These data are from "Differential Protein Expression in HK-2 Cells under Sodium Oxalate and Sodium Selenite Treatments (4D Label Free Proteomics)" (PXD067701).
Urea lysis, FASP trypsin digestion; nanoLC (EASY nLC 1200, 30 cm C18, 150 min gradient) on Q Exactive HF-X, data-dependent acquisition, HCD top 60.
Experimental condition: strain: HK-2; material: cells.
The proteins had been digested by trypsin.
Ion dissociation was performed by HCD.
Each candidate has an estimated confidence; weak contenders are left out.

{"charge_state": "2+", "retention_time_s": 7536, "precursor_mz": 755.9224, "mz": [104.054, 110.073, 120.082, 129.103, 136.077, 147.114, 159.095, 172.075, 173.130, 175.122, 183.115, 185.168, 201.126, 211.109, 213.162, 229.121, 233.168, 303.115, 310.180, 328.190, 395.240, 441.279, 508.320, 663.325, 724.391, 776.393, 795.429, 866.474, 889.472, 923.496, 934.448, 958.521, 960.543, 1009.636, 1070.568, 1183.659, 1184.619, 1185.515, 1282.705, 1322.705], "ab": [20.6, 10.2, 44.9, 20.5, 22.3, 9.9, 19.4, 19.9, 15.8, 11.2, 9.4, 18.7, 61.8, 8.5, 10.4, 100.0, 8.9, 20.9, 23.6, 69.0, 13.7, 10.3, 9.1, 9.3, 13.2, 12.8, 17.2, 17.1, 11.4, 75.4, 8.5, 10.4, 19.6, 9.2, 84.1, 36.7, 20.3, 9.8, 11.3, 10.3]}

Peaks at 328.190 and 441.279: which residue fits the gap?
Taking the difference yields 113.089, in agreement with leucine or isoleucine (L/I), residue mass 113.084.

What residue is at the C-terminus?
That is lysine (K).

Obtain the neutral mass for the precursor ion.
Computed: 1509.830 Da. Method: (m/z − 1.00728) × 2.

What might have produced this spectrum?
EVVIFGAASELFTK (high)

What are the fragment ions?
imm F (120.082) | y1-18 (129.103) | y1 (147.114) | internal-VI-28 (185.168) | a2 (201.126) | b2-18 (211.109) | internal-VI (213.162) | b2 (229.121) | b3-18 (310.180) | b3 (328.190) | y3 (395.240) | b4 (441.279) | y4 (508.320) | y6 (724.391) | y7 (795.429) | y8 (866.474) | y9 (923.496) | y10 (1070.568) | y11 (1183.659) | y12 (1282.705)

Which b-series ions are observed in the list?
b2, b3 and b4.